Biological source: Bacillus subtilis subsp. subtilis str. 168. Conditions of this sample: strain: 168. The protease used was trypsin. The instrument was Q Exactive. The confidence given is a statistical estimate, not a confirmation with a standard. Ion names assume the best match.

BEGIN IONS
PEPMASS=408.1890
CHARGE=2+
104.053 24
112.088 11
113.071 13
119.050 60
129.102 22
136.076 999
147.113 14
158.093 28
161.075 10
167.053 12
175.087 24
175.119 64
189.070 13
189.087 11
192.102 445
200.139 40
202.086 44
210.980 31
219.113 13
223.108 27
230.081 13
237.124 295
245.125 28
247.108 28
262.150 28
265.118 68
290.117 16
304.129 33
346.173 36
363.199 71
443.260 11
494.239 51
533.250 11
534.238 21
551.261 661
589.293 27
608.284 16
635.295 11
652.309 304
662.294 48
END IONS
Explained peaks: 104.053 (immonium M), 112.088 (immonium R-NH3), 136.076 (immonium Y), 158.093 (y1-NH3), 161.075 (int GM-CO), 175.119 (y1), 189.070 (int GM), 189.087 (int TS), 237.124 (a2), 245.125 (y2-NH3), 247.108 (b2-H2O), 262.150 (y2), 265.118 (b2), 290.117 (int TGM), 304.129 (b3-H2O), 346.173 (y3-NH3), 363.199 (y3), 494.239 (y4), 533.250 (y5-H2O), 534.238 (y5-NH3), 551.261 (y5), 652.309 (y6)
Potential peptides:
1) YTGMTSR [99%]
PTMs: none | Calculated mass: 814.3643 Da | Share of listed intensity explained: 76% | Bond coverage: 6 of 6 | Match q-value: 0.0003 | Source protein: Large ribosomal subunit protein uL23 (rplW, P42924) | Location: 69-75 | Measured neutral mass: 814.363 Da | Residues whose order the peaks leave open: none